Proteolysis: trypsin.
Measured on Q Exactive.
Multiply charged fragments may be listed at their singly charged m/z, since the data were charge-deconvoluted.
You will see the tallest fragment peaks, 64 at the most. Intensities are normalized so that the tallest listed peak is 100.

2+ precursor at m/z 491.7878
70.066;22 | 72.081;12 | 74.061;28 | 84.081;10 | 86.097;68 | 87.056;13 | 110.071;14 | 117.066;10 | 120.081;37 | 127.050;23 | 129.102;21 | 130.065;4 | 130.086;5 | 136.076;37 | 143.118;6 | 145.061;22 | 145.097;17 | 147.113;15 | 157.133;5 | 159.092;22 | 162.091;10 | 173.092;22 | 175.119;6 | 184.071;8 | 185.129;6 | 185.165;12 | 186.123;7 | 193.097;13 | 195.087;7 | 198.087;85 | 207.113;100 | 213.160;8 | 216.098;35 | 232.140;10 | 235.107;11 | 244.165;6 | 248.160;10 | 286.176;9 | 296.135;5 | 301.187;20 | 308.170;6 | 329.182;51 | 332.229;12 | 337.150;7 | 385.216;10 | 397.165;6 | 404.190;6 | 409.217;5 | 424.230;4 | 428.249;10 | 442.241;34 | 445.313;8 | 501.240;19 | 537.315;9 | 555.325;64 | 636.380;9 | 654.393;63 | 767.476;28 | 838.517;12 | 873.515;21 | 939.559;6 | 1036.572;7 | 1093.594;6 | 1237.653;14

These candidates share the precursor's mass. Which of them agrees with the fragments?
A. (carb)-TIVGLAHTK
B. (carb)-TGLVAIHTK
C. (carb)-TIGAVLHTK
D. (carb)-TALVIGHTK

Choose D, (carb)-TALVIGHTK. The matched b and y ions number 5 for A, 5 for B, 5 for C and 12 for D.

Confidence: 90%
Explained peaks: 198.09 (b2-H2O) | 86.10 (L/I immonium) | 555.33 (y5) | 654.39 (y6) | 329.18 (b3) | 216.10 (b2) | 442.24 (y4) | 74.06 (T immonium) | 767.48 (y7) | 145.06 (b1) | 129.10 (y1-H2O) | 301.19 (a3) | 147.11 (y1) | 110.07 (H immonium) | 72.08 (V immonium) | 185.17 (LV-CO internal) | 838.52 (y8) | 117.07 (a1) | 428.25 (b4) | 248.16 (y2) | 84.08 (K-NH3 immonium) | 385.22 (y3) | 636.38 (y6-H2O) | 537.32 (y5-H2O) | 213.16 (LV internal) | 195.09 (GH internal) | 185.13 (AL internal) | 308.17 (IGH internal) | 130.09 (y1-NH3) | 157.13 (AL-CO internal) | 296.14 (GHT internal) | 409.22 (IGHT internal) | 424.23 (y4-H2O)